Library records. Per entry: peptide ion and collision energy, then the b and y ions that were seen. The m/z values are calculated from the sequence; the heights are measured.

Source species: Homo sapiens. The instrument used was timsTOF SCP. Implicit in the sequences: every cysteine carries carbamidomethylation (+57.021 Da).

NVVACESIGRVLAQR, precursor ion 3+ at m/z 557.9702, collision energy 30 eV
<pre>
313.1870(387) b(3)+
374.2146(587) y(3)+
487.2987(337) y(4)+
500.3065(419) y(9)++
564.8278(319) y(10)++
586.3671(356) y(5)+
593.3058(400) b(11)++
644.8431(344) y(11)++
680.3617(1000) y(12)++
729.8959(381) y(13)++
</pre>

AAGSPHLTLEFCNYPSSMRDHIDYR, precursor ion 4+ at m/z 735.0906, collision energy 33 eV
<pre>
338.1823(1000) y(2)+
368.1928(290) b(8)++
453.2092(58) y(3)+
487.7438(70) y(7)++
489.2562(348) b(10)++
521.2466(241) b(6)+
553.2640(223) y(8)++
562.7904(125) b(11)++
566.2933(73) y(4)+
596.7800(177) y(9)++
634.3307(186) b(7)+
640.2960(180) y(10)++
642.8057(232) b(12)++
688.8224(625) y(11)++
699.8271(201) b(13)++
703.3522(159) y(5)+
735.3784(201) b(8)+
770.3541(247) y(12)++
781.3588(180) b(14)++
818.3792(192) y(6)+
827.3755(601) y(13)++
848.4625(64) b(9)+
907.3909(110) y(14)++
977.5051(454) b(10)+
980.9250(259) y(15)++
982.4375(122) b(18)++
1045.4464(70) y(16)++
1101.9884(180) y(17)++
1124.5735(131) b(11)+
1152.5122(61) y(18)++
1561.7104(67) b(14)+
</pre>

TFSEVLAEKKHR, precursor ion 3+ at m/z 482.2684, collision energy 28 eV
<pre>
284.6875(376) y(4)++
312.1779(466) y(2)+
336.1554(348) b(3)+
349.2088(522) y(5)++
384.7274(697) y(6)++
440.2728(225) y(3)+
441.2694(865) y(7)++
465.1980(292) b(4)+
490.8036(478) y(8)++
555.3250(242) y(9)++
564.2664(449) b(5)+
568.3678(584) y(4)+
598.8409(725) y(10)++
672.3751(332) y(11)++
697.4104(292) y(5)+
768.4475(1000) y(6)+
881.5316(393) y(7)+
980.6000(472) y(8)+
1109.6426(51) y(9)+
</pre>

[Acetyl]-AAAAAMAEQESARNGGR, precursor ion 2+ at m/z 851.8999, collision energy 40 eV
<pre>
256.1292(695) b(3)+
289.1619(622) y(3)+
327.1663(817) b(4)+
398.2034(256) b(5)+
529.2439(1000) b(6)+
717.3751(744) y(7)+
729.3236(585) b(8)+
974.4763(902) y(9)+
</pre>

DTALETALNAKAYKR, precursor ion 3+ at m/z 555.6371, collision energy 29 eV
<pre>
217.0819(376) b(2)+
288.1190(273) b(3)+
368.7269(443) y(6)++
401.2031(253) b(4)+
425.7483(469) y(7)++
466.2773(232) y(3)+
482.2903(495) y(8)++
517.8089(356) y(9)++
537.3143(516) y(4)+
568.3328(691) y(10)++
632.8541(840) y(11)++
665.4093(505) y(5)+
689.3961(1000) y(12)++
724.9146(716) y(13)++
736.4464(113) y(6)+
775.4385(335) y(14)++
850.4894(227) y(7)+
963.5734(119) y(8)+
1034.6106(108) y(9)+
1135.6582(57) y(10)+
</pre>

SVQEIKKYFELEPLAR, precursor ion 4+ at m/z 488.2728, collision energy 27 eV
<pre>
315.1663(517) b(3)+
359.2401(372) y(3)+
444.2089(262) b(4)+
456.2929(1000) y(4)+
557.2930(372) b(5)+
585.3355(221) y(5)+
683.3743(359) b(11)++
827.4622(152) y(7)+
976.5462(476) b(8)+
</pre>

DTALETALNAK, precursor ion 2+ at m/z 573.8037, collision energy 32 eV
<pre>
217.0819(773) b(2)+
288.1190(733) b(3)+
332.1928(773) y(3)+
401.2031(447) b(4)+
445.2769(327) y(4)+
516.3140(487) y(5)+
530.2457(400) b(5)+
617.3617(833) y(6)+
631.2933(253) b(6)+
746.4043(567) y(7)+
859.4883(1000) y(8)+
930.5255(287) y(9)+
</pre>

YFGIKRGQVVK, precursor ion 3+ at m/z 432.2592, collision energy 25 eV
<pre>
246.1812(237) y(2)+
311.1390(379) b(2)+
368.1605(100) b(3)+
407.7665(247) y(7)++
411.7347(200) b(7)++
464.3085(558) y(8)++
473.3082(158) y(4)+
475.7640(442) b(8)++
492.8193(631) y(9)++
525.2982(179) b(9)++
530.3297(353) y(5)+
566.3535(1000) y(10)++
814.5258(326) y(7)+
984.6313(132) y(9)+
</pre>

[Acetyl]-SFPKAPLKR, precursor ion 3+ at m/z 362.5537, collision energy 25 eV
<pre>
303.2139(329) y(2)+
405.2714(1000) y(7)++
513.3508(835) y(4)+
573.3031(518) b(5)+
584.3879(706) y(5)+
712.4828(894) y(6)+
809.5356(553) y(7)+
</pre>

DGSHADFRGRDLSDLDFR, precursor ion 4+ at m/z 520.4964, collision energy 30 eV
<pre>
322.1874(1000) y(2)+
397.1466(164) b(4)+
433.2243(207) y(7)++
437.2143(341) y(3)+
468.1837(99) b(5)+
472.2045(241) b(9)++
550.2550(250) b(10)++
550.2984(259) y(4)+
583.2107(181) b(6)+
597.2991(302) y(10)++
748.8839(198) y(12)++
752.3574(112) y(6)+
765.3400(116) b(14)++
886.3802(181) b(8)+
980.4683(82) y(8)+
</pre>

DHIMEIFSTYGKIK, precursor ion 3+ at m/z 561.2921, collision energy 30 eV
<pre>
253.0931(689) b(2)+
366.1772(405) b(3)+
388.2918(698) y(3)+
445.3133(1000) y(4)+
497.2177(457) b(4)+
528.8080(181) y(9)++
608.3766(578) y(5)+
626.2603(871) b(5)+
709.4243(457) y(6)+
739.3444(198) b(6)+
796.4564(715) y(7)+
886.4128(517) b(7)+
943.5247(362) y(8)+
</pre>

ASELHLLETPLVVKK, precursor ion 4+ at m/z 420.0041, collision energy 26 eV
<pre>
374.2762(1000) y(3)+
382.7187(596) b(7)++
447.2400(618) b(8)++
473.3446(247) y(4)+
586.4286(348) y(5)+
683.4814(494) y(6)+
784.5291(551) y(7)+
893.4727(236) b(8)+
</pre>

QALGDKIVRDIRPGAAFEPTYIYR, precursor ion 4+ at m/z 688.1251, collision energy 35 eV
<pre>
307.6685(923) y(4)++
313.1870(529) b(3)+
338.1823(635) y(2)+
370.2085(529) b(4)+
406.7187(577) y(6)++
451.2664(779) y(3)+
491.2956(798) b(9)++
614.3297(510) y(4)+
615.8113(596) y(10)++
715.3774(606) y(5)+
731.9281(558) b(13)++
812.4301(1000) y(6)+
827.4410(635) y(14)++
831.4759(567) b(16)++
963.0051(529) y(16)++
</pre>